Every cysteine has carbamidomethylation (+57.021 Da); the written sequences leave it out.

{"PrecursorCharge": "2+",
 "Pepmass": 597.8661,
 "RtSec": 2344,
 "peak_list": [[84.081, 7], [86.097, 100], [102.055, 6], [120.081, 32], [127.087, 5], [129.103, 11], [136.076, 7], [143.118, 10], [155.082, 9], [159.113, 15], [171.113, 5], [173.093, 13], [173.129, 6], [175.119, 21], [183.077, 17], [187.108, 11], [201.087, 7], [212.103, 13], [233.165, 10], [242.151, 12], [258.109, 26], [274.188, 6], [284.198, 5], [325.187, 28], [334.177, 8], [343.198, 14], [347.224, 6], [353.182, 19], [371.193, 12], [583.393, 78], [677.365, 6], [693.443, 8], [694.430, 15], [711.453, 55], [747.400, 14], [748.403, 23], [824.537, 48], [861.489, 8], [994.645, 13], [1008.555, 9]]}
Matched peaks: {"immonium L/I": 86.097, "a_1": 102.055, "GL-CO internal": 143.118, "GL internal": 171.113, "a_2": 173.093, "y_1": 175.119, "b_2-H2O": 183.077, "b_2": 201.087, "IQ internal": 242.151, "b_3": 258.109, "y_2": 274.188, "GLI internal": 284.198, "a_4": 343.198, "b_4-H2O": 353.182, "b_4": 371.193, "y_5": 583.393, "y_6-NH3": 694.430, "y_6": 711.453, "y_7": 824.537, "y_9": 994.645}
Putative peptide: EAGLIQPIVVR, 99%
Modified residues: none | Molecular formula: C54H95N15O15 | Monoisotopic mass: 1193.7132 Da | Precursor error: +3.7 ppm | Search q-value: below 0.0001 | Source protein: Chromosome partitioning protein ParB (WK53_17090, A0AAW3N780) | Location: 92-102 | Neutral mass: 1193.718 Da

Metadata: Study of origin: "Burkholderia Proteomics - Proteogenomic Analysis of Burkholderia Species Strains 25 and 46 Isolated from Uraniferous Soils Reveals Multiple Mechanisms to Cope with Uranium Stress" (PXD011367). The biological source of the sample is Burkholderia sp. H5.7(2011). Digested with trypsin. Instrument = Q Exactive.